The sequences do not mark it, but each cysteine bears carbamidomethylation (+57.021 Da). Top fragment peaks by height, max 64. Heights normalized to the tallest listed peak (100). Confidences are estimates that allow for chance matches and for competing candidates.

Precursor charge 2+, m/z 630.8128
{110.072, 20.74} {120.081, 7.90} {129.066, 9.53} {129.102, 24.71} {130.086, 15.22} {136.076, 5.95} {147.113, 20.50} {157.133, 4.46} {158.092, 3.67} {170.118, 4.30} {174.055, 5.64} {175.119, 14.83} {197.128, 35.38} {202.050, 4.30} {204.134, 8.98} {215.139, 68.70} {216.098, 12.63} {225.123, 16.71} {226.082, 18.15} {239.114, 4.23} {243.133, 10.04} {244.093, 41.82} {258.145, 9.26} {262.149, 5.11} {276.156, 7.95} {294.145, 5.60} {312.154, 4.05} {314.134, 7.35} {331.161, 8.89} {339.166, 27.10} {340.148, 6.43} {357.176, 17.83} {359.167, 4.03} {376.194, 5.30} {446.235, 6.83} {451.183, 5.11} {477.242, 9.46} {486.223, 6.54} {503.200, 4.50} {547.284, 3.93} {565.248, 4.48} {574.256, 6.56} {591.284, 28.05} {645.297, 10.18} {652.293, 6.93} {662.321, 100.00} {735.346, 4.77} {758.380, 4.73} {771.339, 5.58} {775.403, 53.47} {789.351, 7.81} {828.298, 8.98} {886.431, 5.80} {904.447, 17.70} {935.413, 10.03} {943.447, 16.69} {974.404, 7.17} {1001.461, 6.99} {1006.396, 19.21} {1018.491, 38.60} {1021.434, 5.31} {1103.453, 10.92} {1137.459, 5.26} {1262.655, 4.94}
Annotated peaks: {"y1": 175.119, "y2": 262.149, "y3": 376.194, "y4": 477.242, "y5": 591.284, "y6": 662.321, "y7": 775.403, "y8": 904.447, "y9": 1018.491, "b2": 243.133, "b3": 357.176, "b4": 486.223, "y1-NH3": 158.092, "y3-NH3": 359.167, "y5-NH3": 574.256, "y6-NH3": 645.297, "y7-NH3": 758.380, "y8-H2O": 886.431, "y9-NH3": 1001.461, "b2-H2O": 225.123, "b3-H2O": 339.166, "b3-NH3": 340.148, "a2": 215.139, "int NT": 216.098, "int NE-H2O": 226.082, "int NE": 244.093}
Putative peptide: EINEIANTNSR - 0.99
Mods: none | Chemical formula: C50H85N17O21 | Error: +0.4 ppm | Matched intensity: 60% | Cleavages seen: 9 of 10 | Precursor neutral mass: 1259.611 Da | Termini: one end was not made by the enzyme

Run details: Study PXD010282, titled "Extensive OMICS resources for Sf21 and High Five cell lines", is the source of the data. Species in the dataset: Spodoptera frugiperda and Trichoplusia ni. The protease used was trypsin. Charge deconvolution was applied to those fragments whose charge was readable.